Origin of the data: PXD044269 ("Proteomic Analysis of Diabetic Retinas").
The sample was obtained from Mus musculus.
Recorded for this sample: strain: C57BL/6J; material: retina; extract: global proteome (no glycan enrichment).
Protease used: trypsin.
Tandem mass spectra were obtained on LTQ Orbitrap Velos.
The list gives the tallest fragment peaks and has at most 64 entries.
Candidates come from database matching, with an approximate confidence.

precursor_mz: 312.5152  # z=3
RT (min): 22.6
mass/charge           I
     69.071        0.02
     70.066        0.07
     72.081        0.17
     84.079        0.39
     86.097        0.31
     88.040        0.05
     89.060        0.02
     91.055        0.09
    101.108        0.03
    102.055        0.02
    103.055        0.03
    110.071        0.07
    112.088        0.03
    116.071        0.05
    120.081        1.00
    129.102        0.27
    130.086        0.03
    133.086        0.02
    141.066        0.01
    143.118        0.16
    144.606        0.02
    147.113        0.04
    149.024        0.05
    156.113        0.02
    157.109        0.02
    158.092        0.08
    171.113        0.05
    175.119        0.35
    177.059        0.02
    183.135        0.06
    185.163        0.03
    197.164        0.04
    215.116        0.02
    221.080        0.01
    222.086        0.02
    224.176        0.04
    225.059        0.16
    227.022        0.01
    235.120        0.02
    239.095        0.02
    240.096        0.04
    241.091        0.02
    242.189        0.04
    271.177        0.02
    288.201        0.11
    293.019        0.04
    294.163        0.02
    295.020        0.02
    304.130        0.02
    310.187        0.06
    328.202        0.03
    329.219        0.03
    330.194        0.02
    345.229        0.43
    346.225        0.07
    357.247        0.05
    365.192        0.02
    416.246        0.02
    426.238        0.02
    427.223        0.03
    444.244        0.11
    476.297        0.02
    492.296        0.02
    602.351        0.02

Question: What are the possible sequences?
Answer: KLSDFGIR
Chance of being right: 0.99

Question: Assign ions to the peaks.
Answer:
* 84.079 = imm(K-NH3)
* 86.097 = imm(L/I)
* 88.040 = imm(D)
* 101.108 = a1+
* 112.088 = imm(R-NH3)
* 120.081 = imm(F)
* 143.118 = GI-CO internal
* 144.606 = y2++
* 157.109 = y1-H2O+
* 158.092 = y1-NH3+
* 171.113 = GI internal
* 175.119 = y1+
* 224.176 = b2-H2O+
* 242.189 = b2+
* 271.177 = y2-NH3+
* 288.201 = y2+
* 328.202 = y3-NH3+
* 329.219 = b3+
* 345.229 = y3+
* 426.238 = b4-H2O+
* 427.223 = b4-NH3+
* 444.244 = b4+
* 492.296 = y4+